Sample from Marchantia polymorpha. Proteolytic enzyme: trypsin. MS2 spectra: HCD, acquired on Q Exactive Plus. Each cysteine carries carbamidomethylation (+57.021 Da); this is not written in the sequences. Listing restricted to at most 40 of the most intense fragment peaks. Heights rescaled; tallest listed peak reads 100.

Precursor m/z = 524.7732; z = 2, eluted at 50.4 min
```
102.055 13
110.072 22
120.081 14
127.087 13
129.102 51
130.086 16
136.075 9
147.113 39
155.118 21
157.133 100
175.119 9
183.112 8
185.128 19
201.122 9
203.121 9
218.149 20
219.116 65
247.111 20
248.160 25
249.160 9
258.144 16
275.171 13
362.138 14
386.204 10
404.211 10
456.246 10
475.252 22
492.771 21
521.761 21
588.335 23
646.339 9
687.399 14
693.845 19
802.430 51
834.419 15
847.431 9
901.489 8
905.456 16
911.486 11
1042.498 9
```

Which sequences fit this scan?
M(+15.99)VDVLAEQK
Posterior probability: 99%

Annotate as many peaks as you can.
219.116 = a2; 129.102 = y1-18; 802.430 = y7; 147.113 = y1; 588.335 = y5; 475.252 = y4; 492.771 = precursor-64^2; 247.111 = b2; 258.144 = y2-17; 130.086 = y1-17; 687.399 = y6; 362.138 = b3; 102.055 = imm(E); 275.171 = y2; 404.211 = y3; 386.204 = y3-18; 183.112 = b2-64

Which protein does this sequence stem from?
Fructose-bisphosphate aldolase (AXG93_3457s1020, A0A176VZC8), residues 130 to 138 (not unique: other genes encoding it, 1).

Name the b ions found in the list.
b2 and b3.

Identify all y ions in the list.
y1, y2, y3, y4, y5, y6 and y7.

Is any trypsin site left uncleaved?
None.